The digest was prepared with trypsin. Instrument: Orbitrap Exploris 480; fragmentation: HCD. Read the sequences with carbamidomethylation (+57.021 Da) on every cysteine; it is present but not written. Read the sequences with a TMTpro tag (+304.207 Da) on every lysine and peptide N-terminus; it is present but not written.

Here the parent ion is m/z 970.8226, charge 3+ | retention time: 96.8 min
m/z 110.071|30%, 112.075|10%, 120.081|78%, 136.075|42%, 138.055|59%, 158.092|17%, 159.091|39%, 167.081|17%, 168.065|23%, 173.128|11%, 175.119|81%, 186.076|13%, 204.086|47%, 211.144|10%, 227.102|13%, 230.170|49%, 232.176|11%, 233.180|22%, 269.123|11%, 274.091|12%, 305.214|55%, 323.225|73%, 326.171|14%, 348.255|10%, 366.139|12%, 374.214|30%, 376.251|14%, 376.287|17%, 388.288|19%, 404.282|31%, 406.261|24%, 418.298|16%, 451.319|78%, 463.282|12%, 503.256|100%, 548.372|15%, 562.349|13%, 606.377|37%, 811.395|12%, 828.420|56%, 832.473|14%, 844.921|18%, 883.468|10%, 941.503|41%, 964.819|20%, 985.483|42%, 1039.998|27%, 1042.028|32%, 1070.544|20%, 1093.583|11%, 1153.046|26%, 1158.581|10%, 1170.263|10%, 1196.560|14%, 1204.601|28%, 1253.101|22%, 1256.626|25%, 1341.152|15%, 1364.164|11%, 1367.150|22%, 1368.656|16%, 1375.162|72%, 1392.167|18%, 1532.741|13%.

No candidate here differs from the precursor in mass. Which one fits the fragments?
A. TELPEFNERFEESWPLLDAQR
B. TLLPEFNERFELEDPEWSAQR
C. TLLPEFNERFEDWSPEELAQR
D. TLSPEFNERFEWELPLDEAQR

TLSPEFNERFEWELPLDEAQR, labeled D.

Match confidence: confident
Explained peaks: 175.119 (y1), 374.214 (y3), 503.256 (y4), 828.420 (y7), 941.503 (y8), 1070.544 (y9), 1256.626 (y10), 1532.741 (y12), 844.921 (y13^2+), 1039.998 (y16^2+), 1153.046 (y18^2+), 1196.560 (y19^2+), 1253.101 (y20^2+), 406.261 (b1), 606.377 (b3), 832.473 (b5), 1093.583 (b7), 985.483 (b13^2+), 1042.028 (b14^2+), 1204.601 (b17^2+), 158.092 (y1-17), 811.395 (y7-17), 964.819 (parent-18^3+), 211.144 (int. LP), 227.102 (int. PE), 326.171 (int. PLD), 120.081 (imm. F), 159.091 (imm. W), 305.214 (cleaved tag)